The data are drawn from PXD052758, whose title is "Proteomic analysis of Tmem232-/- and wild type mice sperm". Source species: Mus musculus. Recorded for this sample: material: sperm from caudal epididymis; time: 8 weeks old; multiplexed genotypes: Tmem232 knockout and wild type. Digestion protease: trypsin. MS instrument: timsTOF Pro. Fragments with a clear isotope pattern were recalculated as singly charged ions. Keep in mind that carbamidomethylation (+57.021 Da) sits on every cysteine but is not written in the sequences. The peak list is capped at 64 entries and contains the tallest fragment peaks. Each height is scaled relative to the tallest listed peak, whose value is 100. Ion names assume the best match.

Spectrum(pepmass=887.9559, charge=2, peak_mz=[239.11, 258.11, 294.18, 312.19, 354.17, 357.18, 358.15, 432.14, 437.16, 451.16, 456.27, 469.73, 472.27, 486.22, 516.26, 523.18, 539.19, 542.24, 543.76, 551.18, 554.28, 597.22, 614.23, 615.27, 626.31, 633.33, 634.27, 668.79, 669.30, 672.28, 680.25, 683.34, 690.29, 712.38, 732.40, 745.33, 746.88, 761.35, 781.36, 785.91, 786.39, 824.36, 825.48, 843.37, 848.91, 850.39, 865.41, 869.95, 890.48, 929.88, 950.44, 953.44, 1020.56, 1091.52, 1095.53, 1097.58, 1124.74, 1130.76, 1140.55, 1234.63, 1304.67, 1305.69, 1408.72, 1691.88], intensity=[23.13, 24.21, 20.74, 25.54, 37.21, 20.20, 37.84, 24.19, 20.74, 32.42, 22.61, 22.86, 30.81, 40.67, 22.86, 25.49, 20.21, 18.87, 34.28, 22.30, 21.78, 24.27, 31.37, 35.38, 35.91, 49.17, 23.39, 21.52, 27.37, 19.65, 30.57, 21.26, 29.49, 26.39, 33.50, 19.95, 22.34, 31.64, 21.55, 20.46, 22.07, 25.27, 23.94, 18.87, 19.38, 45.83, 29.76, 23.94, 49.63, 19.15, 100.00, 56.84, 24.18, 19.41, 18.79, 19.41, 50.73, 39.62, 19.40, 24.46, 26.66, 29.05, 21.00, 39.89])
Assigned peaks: {"633.33": "y6", "950.44": "y9", "1304.67": "y12", "712.38": "b6", "825.48": "b7", "745.33": "y7-NH3"}
Possible sequences: {"LDIEQLLTSEGIDSNK": "90%"}
Modified residues: none
Chemical formula: C75H127N19O30
Calculated monoisotopic mass: 1773.8996 Da
Bonds covered: 4 of 15
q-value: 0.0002
Observed mass: 1773.897 Da
Order not fixed by the main ion series: L1-E4, Q5-L6, T8-E10, G11-K16